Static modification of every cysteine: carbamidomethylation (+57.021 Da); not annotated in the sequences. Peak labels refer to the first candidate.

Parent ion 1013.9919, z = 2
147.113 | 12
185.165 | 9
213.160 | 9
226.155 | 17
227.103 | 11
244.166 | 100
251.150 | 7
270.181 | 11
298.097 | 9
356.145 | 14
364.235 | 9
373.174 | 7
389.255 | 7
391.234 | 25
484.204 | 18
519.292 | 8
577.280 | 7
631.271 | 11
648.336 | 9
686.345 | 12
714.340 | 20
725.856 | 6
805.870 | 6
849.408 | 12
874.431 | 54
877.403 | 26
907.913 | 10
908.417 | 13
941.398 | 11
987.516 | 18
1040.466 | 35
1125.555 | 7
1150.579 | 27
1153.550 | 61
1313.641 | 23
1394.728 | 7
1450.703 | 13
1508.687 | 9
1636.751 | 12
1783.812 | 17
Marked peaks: 147.113: y1, 185.165: a2, 213.160: b2, 226.155: y2-H2O, 227.103: internal PE, 244.166: y2, 270.181: b3, 298.097: internal CH, 356.145: internal PEE, 391.234: y3, 484.204: internal PEEQ, 519.292: y4, 577.280: b5, 631.271: internal PEEQF, 648.336: y5, 686.345: a6, 714.340: b6, 725.856: y11++, 805.870: y12++, 849.408: a7, 874.431: y7, 877.403: b7, 907.913: y14++, 908.417: y14++ iso1, 987.516: y8, 1040.466: b8, 1125.555: a9, 1150.579: y9, 1153.550: b9, 1313.641: y10, 1450.703: y11, 1508.687: b12, 1636.751: b13, 1783.812: b14
Rank 1: VLGFCHYYLPEEQFPK
Reliability: 0.99
Modified residues: only the fixed ones | Elemental formula: C97H135N21O25S | Theoretical neutral mass: 2025.9659 Da | Mass error: +1.7 ppm | Explained intensity: 93% | Protein: Sodium/potassium-transporting ATPase subunit alpha-3 (Atp1a3, Q6PIC6) | Position in protein: 542-557 | Taxon: Mus musculus | Stretches of unproven order: V1-L2, P10-E11

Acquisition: Species of origin: Mus musculus. Recorded for this sample: material: brain tryptic digest; dose: 500 ng peptide injected. Protease for the digest: trypsin. Tandem mass spectra were obtained on Q Exactive by means of HCD fragmentation.